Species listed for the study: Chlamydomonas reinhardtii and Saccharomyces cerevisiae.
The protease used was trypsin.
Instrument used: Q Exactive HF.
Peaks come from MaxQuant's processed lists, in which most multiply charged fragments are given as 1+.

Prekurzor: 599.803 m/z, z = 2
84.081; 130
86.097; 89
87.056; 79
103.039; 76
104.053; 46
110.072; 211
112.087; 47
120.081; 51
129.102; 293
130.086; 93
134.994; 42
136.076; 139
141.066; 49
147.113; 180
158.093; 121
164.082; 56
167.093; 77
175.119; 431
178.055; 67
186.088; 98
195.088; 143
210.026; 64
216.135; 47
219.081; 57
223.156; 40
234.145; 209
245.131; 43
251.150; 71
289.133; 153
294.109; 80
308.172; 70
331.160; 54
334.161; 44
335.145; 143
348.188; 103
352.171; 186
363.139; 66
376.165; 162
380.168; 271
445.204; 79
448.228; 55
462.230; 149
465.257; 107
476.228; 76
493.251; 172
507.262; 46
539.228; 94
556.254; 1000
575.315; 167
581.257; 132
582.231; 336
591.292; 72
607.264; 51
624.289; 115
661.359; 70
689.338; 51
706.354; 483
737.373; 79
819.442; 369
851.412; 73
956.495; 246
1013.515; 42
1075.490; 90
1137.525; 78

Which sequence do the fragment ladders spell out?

Neutral precursor mass: 1197.591 Da, from m/z 599.803 at charge 2+.

y series | from C-terminus | start H2O + H+ (19.018):
y1 147.113: +128.095 = K
y2 234.145: +87.032 = S
y3 348.188: +114.043 = N
y4 462.230: +114.042 = N
y5 575.315: +113.085 = L/I
y6 706.354: +131.039 = M
y7 819.442: +113.088 = L/I
y8 956.495: +137.053 = H
y9 1013.515: +57.020 = G
The last y ion falls 185.08 short of MH+, which corresponds to maybe A + N, or G + Q; order not shown

The b series is read from the N-terminus and starts from a proton (1.007):
b2 186.088: +185.081 = maybe A + N, or G + Q; order not shown
b4 380.168: +194.080 = maybe G + H; order not shown
b5 493.251: +113.083 = L/I
b6 624.289: +131.038 = M
b7 737.373: +113.084 = L/I
b8 851.412: +114.039 = N
Last b ion to MH+ minus water: 329.18 = an open gap

These singly charged ions give only part of the sequence: [185.081 Da]GHLMLNNSK. Each L may be isoleucine.

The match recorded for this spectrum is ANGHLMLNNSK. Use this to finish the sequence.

AN accounts for the 185.081 gap (calc. 185.080).
Whole peptide: calculated 1197.592 Da, measured 1197.591.

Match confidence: 99%
Fragment assignments:
m/z 147.11: y1
m/z 234.15: y2
m/z 348.19: y3
m/z 462.23: y4
m/z 575.32: y5
m/z 706.35: y6
m/z 819.44: y7
m/z 956.50: y8
m/z 1013.52: y9
m/z 507.26: y9(2+)
m/z 186.09: b2
m/z 380.17: b4
m/z 493.25: b5
m/z 624.29: b6
m/z 737.37: b7
m/z 851.41: b8
m/z 129.10: y1-18
m/z 130.09: y1-17
m/z 216.14: y2-18
m/z 331.16: y3-17
m/z 445.20: y4-17
m/z 689.34: y6-17
m/z 363.14: b4-17
m/z 476.23: b5-17
m/z 607.26: b6-17
m/z 158.09: a2
m/z 352.17: a4
m/z 465.26: a5
m/z 591.29: parent-17(2+)
m/z 167.09: internal GH-28
m/z 195.09: internal GH
m/z 223.16: internal HL-28
m/z 245.13: internal LM
m/z 251.15: internal HL
m/z 308.17: internal GHL
m/z 84.08: immonium K-17
m/z 86.10: immonium L/I
m/z 87.06: immonium N
m/z 104.05: immonium M
m/z 110.07: immonium H